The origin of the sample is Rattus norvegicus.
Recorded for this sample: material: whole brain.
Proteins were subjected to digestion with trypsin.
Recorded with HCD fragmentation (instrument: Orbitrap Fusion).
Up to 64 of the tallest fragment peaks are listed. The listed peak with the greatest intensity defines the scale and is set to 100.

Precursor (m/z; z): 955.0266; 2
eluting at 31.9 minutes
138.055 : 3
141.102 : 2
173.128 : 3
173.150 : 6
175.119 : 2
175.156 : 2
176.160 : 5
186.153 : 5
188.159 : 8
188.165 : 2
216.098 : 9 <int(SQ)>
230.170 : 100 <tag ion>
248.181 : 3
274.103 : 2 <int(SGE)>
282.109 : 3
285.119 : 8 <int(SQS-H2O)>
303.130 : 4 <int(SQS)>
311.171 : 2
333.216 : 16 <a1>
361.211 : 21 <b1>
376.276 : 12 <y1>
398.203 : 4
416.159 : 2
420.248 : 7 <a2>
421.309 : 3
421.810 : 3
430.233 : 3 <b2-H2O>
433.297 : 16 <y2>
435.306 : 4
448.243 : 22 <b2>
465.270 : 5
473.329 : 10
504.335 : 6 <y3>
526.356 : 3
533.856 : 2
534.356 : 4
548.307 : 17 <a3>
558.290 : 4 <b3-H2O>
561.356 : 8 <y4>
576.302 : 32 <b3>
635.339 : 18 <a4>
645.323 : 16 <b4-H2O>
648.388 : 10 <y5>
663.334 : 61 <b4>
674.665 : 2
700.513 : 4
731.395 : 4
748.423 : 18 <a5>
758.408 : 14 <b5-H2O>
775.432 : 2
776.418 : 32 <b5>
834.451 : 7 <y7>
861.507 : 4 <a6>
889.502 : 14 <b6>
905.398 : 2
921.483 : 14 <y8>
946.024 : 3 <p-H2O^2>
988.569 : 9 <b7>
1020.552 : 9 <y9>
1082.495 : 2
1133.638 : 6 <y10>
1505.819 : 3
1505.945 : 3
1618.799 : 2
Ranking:
1. [TMT6plex]-MSQSIIVSGESGAGK[TMT6plex]	99%
PTMs: a TMT 6/10/11-plex tag on the N-terminus and a TMT 6/10/11-plex tag on K15
Molecular formula: C75[13C]8H143N19[15N]2O27S
Calculated monoisotopic mass: 1908.0392 Da
Mass error: -0.3 ppm
Share of listed intensity explained: 82%
Backbone bonds with an ion: 13 of 14
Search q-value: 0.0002